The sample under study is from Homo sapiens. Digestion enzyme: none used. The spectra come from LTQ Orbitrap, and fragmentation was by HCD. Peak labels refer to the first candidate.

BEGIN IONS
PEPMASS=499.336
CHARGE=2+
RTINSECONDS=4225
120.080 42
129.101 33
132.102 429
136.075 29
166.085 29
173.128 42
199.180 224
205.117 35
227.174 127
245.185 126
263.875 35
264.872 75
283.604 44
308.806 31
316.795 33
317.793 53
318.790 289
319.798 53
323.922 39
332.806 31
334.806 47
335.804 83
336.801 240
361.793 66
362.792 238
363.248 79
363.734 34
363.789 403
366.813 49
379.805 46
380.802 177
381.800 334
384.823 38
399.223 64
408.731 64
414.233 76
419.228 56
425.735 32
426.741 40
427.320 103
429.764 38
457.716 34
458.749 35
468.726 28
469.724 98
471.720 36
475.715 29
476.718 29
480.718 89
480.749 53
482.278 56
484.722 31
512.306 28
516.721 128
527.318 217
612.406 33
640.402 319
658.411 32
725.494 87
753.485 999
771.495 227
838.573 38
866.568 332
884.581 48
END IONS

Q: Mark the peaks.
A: 132.102 = y1 +L; 245.185 = y2 +L; 658.411 = y6; 771.495 = y7 +L; 884.581 = y8 +L; 227.174 = b2 +LL; 640.402 = b6; 753.485 = b7 +I; 866.568 = b8 +L; 512.306 = y5-H2O; 199.180 = a2; 612.406 = a6; 725.494 = a7; 838.573 = a8; 399.223 = int GDIL; 414.233 = int LKGD

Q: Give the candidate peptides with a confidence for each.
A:
1. LLLKGDILL	0.99